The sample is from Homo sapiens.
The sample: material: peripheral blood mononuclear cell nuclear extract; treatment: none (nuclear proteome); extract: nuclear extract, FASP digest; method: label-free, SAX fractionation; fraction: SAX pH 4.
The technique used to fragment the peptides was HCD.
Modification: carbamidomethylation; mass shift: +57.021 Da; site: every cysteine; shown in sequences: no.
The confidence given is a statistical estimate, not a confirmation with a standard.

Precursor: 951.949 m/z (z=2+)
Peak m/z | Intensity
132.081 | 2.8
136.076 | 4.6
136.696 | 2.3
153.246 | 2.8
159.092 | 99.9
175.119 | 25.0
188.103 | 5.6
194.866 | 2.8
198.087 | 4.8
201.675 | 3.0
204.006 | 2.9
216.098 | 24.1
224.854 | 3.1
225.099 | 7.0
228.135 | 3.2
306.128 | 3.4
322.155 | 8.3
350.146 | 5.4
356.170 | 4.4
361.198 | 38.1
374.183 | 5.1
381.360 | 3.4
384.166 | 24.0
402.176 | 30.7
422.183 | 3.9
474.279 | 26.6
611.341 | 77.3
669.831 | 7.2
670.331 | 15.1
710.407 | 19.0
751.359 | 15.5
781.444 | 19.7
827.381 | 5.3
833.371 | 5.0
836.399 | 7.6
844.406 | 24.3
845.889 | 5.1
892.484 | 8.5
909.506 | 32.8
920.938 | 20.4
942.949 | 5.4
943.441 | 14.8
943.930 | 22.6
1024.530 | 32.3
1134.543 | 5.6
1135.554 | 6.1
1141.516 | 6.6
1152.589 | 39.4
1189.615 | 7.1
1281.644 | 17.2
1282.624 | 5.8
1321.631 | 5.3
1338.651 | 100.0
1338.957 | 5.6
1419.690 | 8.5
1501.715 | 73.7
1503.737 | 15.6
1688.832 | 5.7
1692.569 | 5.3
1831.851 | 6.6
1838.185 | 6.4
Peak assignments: [(175.119, "y1 +R"), (361.198, "y2 +W"), (474.279, "y3 +L"), (611.341, "y4 +H"), (710.407, "y5 +V"), (781.444, "y6 +A"), (909.506, "y7 +Q"), (1024.530, "y8 +D"), (1152.589, "y9 +Q"), (1281.644, "y10 +E"), (1338.651, "y11 +G"), (669.831, "y11^2"), (1501.715, "y12 +Y"), (751.359, "y12^2"), (844.406, "y13^2 +W"), (216.098, "b2 +NT"), (402.176, "b3 +W"), (892.484, "y7-NH3"), (1135.554, "y9-NH3"), (1321.631, "y11-NH3"), (198.087, "b2-H2O"), (384.166, "b3-H2O"), (188.103, "a2"), (374.183, "a3"), (942.949, "p-H2O^2"), (943.441, "p-NH3^2"), (136.076, "imm(Y)"), (159.092, "imm(W)")]
Putative IDs:
#1 NTWYGEQDQAVHLWR (confidence 99%)
PTMs: none | Formula: C86H119N25O25 | Share of listed intensity explained: 78% | Observed mass: 1901.883 Da